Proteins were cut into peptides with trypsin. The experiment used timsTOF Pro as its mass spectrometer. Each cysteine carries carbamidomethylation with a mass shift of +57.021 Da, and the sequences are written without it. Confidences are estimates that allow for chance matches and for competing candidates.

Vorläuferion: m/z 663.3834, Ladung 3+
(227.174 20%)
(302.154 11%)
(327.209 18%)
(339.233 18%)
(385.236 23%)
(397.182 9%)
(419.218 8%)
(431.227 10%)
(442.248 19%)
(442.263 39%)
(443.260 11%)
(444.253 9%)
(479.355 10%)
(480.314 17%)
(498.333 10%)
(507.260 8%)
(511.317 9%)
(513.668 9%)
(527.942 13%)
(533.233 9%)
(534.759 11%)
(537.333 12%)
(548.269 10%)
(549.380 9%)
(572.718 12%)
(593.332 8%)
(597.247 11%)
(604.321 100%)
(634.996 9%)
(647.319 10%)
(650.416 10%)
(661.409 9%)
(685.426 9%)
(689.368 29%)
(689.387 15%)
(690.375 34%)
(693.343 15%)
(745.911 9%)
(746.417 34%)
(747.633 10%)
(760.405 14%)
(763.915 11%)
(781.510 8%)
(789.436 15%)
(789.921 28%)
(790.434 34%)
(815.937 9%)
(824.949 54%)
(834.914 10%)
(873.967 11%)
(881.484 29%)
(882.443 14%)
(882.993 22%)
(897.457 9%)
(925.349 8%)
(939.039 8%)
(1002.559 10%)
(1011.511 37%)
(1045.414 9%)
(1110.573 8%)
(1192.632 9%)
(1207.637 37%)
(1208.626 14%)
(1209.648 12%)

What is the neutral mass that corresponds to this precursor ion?
1987.128 Da. Working: subtract the proton mass 1.00728 from the m/z, then multiply by 3.

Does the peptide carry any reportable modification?
No, nothing to report.

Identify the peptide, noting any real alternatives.
LLLASLGIPVNHLVEGSQK, probability 0.99

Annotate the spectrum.
419.218 (y4), 548.269 (y5), 647.319 (y6), 760.405 (y7), 897.457 (y8), 1011.511 (y9), 1110.573 (y10), 1207.637 (y11), 604.321 (y11²⁺), 689.387 (y13²⁺), 745.911 (y14²⁺), 789.436 (y15²⁺), 824.949 (y16²⁺), 881.484 (y17²⁺), 227.174 (b2), 498.333 (b5), 781.510 (b8), 815.937 (y16-H2O²⁺), 480.314 (b5-H2O), 650.416 (b7-H2O)

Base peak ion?
It is y11²⁺ at m/z 604.321: the last 11 residues (PVNHLVEGSQK), charge 2+.

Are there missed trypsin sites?
No missed sites.

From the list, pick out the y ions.
y4, y5, y6, y7, y8, y9, y10, y11, y13, y14, y15, y16 and y17.

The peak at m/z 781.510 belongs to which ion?
m/z 781.510 corresponds to b8, i.e. the first 8 residues (LLLASLGI), charge 1+.